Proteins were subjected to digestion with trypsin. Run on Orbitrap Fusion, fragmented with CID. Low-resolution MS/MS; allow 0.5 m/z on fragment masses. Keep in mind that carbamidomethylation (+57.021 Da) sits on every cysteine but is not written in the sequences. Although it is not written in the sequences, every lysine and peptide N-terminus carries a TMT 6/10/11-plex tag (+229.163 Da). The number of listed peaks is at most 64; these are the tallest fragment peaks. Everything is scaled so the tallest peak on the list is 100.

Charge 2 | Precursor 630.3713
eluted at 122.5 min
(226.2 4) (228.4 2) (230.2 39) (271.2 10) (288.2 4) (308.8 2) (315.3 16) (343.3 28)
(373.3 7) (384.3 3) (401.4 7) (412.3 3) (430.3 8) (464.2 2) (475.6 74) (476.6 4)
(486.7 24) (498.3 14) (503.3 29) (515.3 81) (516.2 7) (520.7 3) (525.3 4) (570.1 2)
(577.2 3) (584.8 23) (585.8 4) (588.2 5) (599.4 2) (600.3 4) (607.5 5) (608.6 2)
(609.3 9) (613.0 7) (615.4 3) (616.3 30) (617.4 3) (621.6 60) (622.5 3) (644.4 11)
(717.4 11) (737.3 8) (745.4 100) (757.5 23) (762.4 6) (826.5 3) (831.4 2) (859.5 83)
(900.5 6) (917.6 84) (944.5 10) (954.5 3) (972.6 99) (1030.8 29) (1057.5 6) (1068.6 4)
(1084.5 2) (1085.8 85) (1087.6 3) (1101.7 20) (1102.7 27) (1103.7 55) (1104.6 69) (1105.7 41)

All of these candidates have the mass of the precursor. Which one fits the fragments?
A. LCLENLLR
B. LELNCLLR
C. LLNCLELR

Option A.

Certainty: 99%
Assigned peaks: 271.2 -> y2-NH3, 288.2 -> y2, 315.3 -> a1, 343.3 -> b1, 384.3 -> y3-NH3, 401.4 -> y3, 498.3 -> y4-NH3, 503.3 -> b2, 515.3 -> y4, 516.2 -> y4 isotope, 616.3 -> b3, 617.4 -> b3 isotope, 621.6 -> prec-H2O^2+, 644.4 -> y5, 717.4 -> a4, 745.4 -> b4, 757.5 -> y6, 859.5 -> b5, 900.5 -> y7-NH3, 917.6 -> y7, 944.5 -> a6, 954.5 -> b6-H2O, 972.6 -> b6, 1068.6 -> b7-NH3, 1085.8 -> b7